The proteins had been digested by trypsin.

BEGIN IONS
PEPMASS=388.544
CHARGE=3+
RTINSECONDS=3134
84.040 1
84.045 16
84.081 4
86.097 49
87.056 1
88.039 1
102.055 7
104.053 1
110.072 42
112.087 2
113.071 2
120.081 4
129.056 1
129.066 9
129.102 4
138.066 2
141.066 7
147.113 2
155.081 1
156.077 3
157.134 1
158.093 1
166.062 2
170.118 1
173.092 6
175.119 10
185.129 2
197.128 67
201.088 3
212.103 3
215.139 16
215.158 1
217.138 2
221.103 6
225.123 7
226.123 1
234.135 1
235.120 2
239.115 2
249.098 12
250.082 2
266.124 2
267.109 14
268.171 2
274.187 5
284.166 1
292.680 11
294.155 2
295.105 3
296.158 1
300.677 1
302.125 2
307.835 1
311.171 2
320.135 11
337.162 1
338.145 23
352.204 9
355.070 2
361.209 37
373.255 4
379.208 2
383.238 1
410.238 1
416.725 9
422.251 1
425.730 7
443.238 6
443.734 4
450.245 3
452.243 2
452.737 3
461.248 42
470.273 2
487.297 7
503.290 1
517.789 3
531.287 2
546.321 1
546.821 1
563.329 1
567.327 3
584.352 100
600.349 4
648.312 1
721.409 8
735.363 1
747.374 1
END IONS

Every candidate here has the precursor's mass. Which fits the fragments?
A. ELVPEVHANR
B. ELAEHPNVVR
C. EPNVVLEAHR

B. Ion matches (b and y): 3 for A, 11 for B and 2 for C.

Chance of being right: 99%
Peak annotations: {"584.352": "y5", "86.097": "imm(L/I)", "461.248": "y8^2", "110.072": "imm(H)", "361.209": "y6^2", "338.145": "int. AEH", "84.045": "imm(E-H2O)", "215.139": "a2", "267.109": "int. EH", "249.098": "int. EH-H2O", "292.680": "y5^2", "320.135": "int. AEH-H2O", "175.119": "y1", "416.725": "y7-H2O^2", "721.409": "y6", "102.055": "a1", "425.730": "y7^2", "487.297": "y4", "225.123": "b2-H2O", "173.092": "int. AE-CO", "274.187": "y2", "373.255": "y3", "567.327": "y5-NH3", "212.103": "int. PN", "201.088": "int. AE", "452.737": "y8-NH3^2", "517.789": "y9^2", "452.243": "y8-H2O^2", "311.171": "int. PNV", "239.115": "int. EH-CO", "235.120": "int. HP", "470.273": "y4-NH3", "112.087": "imm(R-NH3)", "185.129": "int. LA", "157.134": "int. LA-CO", "307.835": "y8^3", "410.238": "int. PNVV", "284.166": "y5-NH3^2", "158.093": "y1-NH3", "296.158": "b3-H2O", "87.056": "imm(N)"}